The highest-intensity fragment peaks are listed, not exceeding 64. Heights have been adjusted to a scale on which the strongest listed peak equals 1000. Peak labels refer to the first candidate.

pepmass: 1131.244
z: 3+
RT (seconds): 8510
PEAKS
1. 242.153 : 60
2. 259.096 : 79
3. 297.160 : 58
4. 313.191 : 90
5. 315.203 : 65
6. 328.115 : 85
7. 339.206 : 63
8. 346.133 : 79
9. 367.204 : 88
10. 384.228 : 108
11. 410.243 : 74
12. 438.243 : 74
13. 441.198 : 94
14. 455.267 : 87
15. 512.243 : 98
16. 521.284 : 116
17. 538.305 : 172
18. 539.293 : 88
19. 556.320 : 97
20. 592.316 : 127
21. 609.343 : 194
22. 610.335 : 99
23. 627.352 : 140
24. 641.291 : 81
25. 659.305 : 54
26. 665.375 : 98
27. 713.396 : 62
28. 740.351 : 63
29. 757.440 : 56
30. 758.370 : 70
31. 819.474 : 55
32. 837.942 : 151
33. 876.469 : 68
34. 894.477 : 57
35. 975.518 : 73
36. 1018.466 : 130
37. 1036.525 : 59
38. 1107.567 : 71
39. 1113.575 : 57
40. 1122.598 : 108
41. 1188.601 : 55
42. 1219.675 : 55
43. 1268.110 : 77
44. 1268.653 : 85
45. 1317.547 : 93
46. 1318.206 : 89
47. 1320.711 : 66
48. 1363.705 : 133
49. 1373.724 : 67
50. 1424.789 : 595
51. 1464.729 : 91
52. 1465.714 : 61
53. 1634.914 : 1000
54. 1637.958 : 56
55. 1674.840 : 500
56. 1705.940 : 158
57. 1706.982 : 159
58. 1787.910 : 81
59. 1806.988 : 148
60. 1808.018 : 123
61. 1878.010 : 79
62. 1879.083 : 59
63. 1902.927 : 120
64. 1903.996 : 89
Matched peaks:
  259.10 b2
  315.20 y3-NH3
  328.12 b3-H2O
  441.20 b4-H2O
  512.24 b5-H2O
  740.35 b7-H2O
  758.37 b7
  837.94 y16++
  894.48 y17++
  1036.53 y9
  1107.57 y10
  1268.11 y23++
  1363.71 y13
  1464.73 y14
  1674.84 y16
Top candidate: EESLAEVVC[Carbamidomethyl]LEMVDLPLTGAQAELEGEFGKK - 90%
Mods: carbamidomethylation on C9
Formula: C147H239N35O52S2
Theoretical neutral mass: 3390.6575 Da
Intensity explained: 22%
Source protein: ER membrane protein complex subunit 1 (EMC1, Q8N766)
Position in protein: 446-476
Precursor neutral mass: 3390.710 Da

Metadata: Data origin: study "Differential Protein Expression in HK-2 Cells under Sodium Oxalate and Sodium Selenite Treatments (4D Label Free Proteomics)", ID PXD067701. Organism of origin: Homo sapiens. Sample details: strain: HK-2; material: cells. The protease used was trypsin. Spectra were recorded on Q Exactive using HCD fragmentation.